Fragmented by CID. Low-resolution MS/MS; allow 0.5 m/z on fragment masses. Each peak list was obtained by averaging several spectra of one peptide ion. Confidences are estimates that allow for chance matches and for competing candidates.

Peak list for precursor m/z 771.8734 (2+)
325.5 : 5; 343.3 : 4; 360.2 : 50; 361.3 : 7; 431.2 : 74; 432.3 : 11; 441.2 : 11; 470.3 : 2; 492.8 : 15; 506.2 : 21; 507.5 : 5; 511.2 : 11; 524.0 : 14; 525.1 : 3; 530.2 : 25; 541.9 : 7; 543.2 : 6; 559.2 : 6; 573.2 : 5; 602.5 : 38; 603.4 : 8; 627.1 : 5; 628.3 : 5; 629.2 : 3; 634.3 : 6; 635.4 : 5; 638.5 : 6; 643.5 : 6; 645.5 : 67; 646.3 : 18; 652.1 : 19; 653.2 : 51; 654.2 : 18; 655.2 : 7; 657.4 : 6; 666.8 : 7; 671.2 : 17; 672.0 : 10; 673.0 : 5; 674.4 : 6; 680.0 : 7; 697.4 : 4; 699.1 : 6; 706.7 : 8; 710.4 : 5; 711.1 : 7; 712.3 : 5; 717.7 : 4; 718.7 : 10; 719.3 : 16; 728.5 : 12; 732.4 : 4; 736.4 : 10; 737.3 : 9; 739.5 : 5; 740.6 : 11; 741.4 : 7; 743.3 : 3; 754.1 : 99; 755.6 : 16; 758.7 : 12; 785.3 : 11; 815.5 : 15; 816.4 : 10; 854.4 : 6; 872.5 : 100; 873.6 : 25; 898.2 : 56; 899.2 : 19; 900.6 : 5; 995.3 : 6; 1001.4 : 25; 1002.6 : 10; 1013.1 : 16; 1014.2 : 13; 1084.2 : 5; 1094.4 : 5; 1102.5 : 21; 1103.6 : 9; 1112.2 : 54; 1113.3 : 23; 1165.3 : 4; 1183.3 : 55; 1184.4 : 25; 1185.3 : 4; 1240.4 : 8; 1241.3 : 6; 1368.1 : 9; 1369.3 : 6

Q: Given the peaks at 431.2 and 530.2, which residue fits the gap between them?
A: Measured gap 99.0 versus residue mass 99.1: a match to valine (V).

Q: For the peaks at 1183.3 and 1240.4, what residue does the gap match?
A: Difference 57.1, in line with glycine (G) (residue mass 57.0).

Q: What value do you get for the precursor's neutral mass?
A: The calculation (m/z − 1.00728) × 2 returns 1541.732 Da.

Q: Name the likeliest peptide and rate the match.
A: Q[Gln->pyro-Glu]EVTTEGGLDVAGQR
Chance of being right: 0.99
Runners-up: none

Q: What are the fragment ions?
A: y3 = 360.2, y3 M+1 = 361.3, y4 = 431.2, y4 M+1 = 432.3, b4 = 441.2, b5-H2O = 524.0, y5 = 530.2, y12^2 = 602.5, y6 = 645.5, b6-H2O = 653.2, b6 = 671.2, b7-NH3 = 711.1, b8 = 785.3, y8 = 815.5, y9-H2O = 854.4, y9 = 872.5, y9 M+1 = 873.6, b9 = 898.2, b9 M+1 = 899.2, b10-H2O = 995.3, y10 = 1001.4, y10 M+1 = 1002.6, b11-H2O = 1094.4, y11 = 1102.5, y11 M+1 = 1103.6, b11 = 1112.2, b11 M+1 = 1113.3, b12-H2O = 1165.3, b12 = 1183.3, b12 M+1 = 1184.4, b13 = 1240.4, b13 M+1 = 1241.3

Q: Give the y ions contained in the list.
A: y3, y4, y5, y6, y8, y9, y10, y11 and y12.

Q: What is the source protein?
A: Pyridoxine 5'-phosphate synthase (pdxJ, P0A794), residues 99 to 113.

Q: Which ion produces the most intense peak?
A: m/z 872.5, ion y9, the last 9 residues (GGLDVAGQR), charge 1+.

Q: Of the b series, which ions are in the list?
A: b4, b6, b8, b9, b11, b12 and b13.